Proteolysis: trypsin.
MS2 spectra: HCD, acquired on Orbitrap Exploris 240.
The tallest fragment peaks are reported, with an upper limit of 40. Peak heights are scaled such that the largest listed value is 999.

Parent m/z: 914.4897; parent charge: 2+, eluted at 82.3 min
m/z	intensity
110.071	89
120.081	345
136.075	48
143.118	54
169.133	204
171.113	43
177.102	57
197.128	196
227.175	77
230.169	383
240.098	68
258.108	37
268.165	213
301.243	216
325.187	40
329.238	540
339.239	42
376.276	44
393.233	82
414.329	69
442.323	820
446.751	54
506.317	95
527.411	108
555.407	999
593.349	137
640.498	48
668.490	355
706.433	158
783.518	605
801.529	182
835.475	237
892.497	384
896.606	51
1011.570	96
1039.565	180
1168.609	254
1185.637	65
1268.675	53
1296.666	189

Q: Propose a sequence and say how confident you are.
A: (tmt)-YISLEGFEQPVAVF
Confidence in the match: 0.99
Lower-ranked matches: nothing close

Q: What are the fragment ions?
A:
- 120.08: Imm-F
- 136.08: Imm-Y
- 230.17: whole tag
- 268.17: int(PVA)
- 325.19: int(QPV)
- 393.23: b1
- 506.32: b2
- 593.35: b3
- 706.43: b4
- 835.48: b5
- 892.50: b6
- 1011.57: a7
- 1039.57: b7
- 1168.61: b8
- 1268.68: a9
- 1296.67: b9

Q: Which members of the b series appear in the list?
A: b1, b2, b3, b4, b5, b6, b7, b8 and b9.